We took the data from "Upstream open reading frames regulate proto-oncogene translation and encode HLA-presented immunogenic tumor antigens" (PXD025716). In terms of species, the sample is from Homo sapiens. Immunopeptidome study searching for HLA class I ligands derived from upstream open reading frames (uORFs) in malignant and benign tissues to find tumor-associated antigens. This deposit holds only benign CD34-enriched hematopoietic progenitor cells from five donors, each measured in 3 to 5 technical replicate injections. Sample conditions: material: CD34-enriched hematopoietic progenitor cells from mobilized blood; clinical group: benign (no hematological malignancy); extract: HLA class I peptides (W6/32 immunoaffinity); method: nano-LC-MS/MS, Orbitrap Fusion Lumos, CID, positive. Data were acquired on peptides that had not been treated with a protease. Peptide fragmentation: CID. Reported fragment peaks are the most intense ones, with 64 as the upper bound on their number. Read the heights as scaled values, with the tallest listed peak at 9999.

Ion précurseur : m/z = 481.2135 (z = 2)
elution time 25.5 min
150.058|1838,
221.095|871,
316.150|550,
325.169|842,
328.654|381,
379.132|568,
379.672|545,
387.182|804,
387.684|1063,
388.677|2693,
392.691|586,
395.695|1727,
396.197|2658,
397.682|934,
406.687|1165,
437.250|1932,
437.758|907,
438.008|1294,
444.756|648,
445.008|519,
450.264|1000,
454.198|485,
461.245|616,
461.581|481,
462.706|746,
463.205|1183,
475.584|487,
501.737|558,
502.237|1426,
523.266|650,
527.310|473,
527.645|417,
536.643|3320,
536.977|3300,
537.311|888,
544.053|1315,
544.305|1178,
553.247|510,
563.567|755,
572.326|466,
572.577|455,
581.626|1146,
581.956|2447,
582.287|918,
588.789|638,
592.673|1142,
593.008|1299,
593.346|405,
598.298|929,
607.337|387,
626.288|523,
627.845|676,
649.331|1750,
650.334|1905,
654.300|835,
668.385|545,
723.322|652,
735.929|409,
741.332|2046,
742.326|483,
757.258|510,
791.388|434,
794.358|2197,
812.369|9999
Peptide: WAHASTSAM
ID confidence: 0.99
Modified residues: none
Calculated monoisotopic mass: 960.4124 Da
Error: +0.1 ppm
Matched intensity: 28%
Backbone bonds with an ion: 4 of 8
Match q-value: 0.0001
Source protein: Cathepsin Z (CTSZ, Q9UBR2)
Position in protein: 93-101
Order not fixed by the main ion series: W1-S5
Interpreted peaks:
y1 150.058
y2 221.095
b8-18^2 397.682
b8^2 406.687
b5 553.247
b6 654.300
b7-18 723.322
b7 741.332
b8-18 794.358
b8 812.369